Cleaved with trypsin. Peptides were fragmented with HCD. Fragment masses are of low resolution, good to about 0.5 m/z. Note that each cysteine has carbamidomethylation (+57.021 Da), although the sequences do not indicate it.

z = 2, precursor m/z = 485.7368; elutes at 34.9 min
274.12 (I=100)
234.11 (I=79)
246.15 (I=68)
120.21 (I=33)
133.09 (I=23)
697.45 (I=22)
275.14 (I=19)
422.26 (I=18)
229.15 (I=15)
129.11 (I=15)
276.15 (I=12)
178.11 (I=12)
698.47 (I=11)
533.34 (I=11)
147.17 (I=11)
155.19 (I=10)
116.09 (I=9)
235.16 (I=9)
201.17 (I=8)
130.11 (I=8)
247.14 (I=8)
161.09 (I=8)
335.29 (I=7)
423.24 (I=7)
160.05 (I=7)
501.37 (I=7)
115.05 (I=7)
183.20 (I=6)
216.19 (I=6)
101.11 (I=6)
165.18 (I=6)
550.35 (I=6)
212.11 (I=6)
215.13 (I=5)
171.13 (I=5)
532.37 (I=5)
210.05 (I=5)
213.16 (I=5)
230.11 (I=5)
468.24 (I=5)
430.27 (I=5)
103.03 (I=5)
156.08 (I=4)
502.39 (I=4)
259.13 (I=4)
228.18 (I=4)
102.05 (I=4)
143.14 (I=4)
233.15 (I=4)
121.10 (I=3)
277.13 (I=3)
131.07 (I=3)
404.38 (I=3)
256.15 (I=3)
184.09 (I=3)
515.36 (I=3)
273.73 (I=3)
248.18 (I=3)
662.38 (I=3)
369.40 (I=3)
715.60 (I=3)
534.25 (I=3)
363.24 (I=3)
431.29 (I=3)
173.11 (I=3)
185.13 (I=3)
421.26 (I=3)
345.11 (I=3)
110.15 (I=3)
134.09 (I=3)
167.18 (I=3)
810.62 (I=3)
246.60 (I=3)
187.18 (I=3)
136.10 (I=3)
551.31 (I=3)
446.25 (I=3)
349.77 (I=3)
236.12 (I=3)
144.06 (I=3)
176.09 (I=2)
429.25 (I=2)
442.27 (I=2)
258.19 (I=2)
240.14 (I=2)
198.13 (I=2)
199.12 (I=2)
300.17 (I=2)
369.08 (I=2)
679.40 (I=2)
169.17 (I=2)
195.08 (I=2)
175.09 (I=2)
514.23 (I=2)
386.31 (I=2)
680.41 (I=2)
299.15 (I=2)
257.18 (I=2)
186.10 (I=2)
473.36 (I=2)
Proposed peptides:
- CLFQSTSK: very high, 99%
Modified residues: only the fixed ones
Calculated mass: 969.4590 Da
Bond coverage: 6 of 7
Neutral mass: 969.459 Da
Stretches of unproven order: C1-L2
Fragment ions:
120.21	imm. F
129.11	y1-H2O
133.09	a1
147.17	y1
216.19	y2-H2O
234.11	y2
246.15	a2
256.15	b2-H2O
274.12	b2
335.29	y3
421.26	b3
422.26	y4
423.24	y4 13C
533.34	y5-NH3
534.25	y5-NH3 13C
550.35	y5
551.31	y5 13C
679.40	y6-H2O
697.45	y6
698.47	y6 13C